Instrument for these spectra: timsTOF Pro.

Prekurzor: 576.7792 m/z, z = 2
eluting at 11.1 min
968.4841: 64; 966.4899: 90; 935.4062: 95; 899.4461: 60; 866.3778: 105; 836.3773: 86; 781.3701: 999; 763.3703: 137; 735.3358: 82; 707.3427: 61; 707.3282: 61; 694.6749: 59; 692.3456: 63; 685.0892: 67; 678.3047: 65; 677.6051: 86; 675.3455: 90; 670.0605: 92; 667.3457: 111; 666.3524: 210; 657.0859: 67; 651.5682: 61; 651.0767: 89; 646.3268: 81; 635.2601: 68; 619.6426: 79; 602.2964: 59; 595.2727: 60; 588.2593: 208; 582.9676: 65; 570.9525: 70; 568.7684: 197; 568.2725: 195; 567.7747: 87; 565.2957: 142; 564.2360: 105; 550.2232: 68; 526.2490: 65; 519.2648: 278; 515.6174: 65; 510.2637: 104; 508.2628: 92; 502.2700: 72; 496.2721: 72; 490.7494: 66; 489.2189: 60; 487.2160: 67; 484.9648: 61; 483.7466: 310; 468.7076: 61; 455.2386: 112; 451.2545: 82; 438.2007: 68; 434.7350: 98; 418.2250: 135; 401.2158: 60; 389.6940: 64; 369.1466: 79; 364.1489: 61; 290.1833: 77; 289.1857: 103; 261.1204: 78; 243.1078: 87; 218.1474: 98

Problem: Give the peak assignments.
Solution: 218.15 [y2+] | 289.19 [y3+] | 418.23 [y4+] | 565.30 [y5+] | 666.35 [y6+] | 781.37 [y7+] | 455.24 [y8++] | 966.49 [y9+] | 483.75 [y9++] | 519.26 [y10++] | 487.22 [b5+] | 588.26 [b6+] | 735.34 [b7+] | 935.41 [b9+] | 763.37 [y7-H2O+] | 510.26 [y10-H2O++] | 707.33 [a7+] | 567.77 [p-H2O++] | 568.27 [p-NH3++] | 364.15 [internal-DTF]

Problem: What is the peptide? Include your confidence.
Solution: DAGKDTFEAAK
Conf.: confident
Other candidates: -

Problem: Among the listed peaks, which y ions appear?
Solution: y2, y3, y4, y5, y6, y7, y8, y9 and y10.

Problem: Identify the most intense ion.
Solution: You are looking at y7+ at m/z 781.3701, which corresponds to the last 7 residues (DTFEAAK), charge 1+.

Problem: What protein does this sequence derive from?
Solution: Embryonic protein DC-8-like (LOC101509550, A0A1S2YPX2, Cicer arietinum), residues 394 to 404.

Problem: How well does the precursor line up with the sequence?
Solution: The computed m/z is 576.7802; the error is therefore -1.8 ppm.